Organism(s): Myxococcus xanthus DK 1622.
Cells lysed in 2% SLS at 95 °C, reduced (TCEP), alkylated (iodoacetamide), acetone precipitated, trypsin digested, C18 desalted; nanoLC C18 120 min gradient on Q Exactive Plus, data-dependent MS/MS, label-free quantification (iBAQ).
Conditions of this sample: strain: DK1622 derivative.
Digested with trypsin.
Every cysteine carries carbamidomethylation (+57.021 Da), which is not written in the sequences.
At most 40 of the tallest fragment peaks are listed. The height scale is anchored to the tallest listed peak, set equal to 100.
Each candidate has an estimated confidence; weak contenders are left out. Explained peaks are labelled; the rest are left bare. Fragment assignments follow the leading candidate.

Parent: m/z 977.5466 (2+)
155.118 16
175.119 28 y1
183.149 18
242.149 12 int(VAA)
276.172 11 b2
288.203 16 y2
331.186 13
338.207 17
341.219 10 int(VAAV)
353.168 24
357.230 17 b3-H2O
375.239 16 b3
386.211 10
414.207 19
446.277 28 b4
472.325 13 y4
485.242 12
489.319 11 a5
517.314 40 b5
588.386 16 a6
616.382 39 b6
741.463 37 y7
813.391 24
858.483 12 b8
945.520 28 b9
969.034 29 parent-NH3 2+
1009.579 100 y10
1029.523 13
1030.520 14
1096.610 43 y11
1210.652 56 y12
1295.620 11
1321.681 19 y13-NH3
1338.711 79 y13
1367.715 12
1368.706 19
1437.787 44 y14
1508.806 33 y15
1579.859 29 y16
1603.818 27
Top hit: KFVAAVQNSPGNPATALLR - 0.99
Modified residues: none
Bond coverage: 12 of 18
Order not shown by the fragments: K1-F2, P10-N12, P13-T15, A16-L17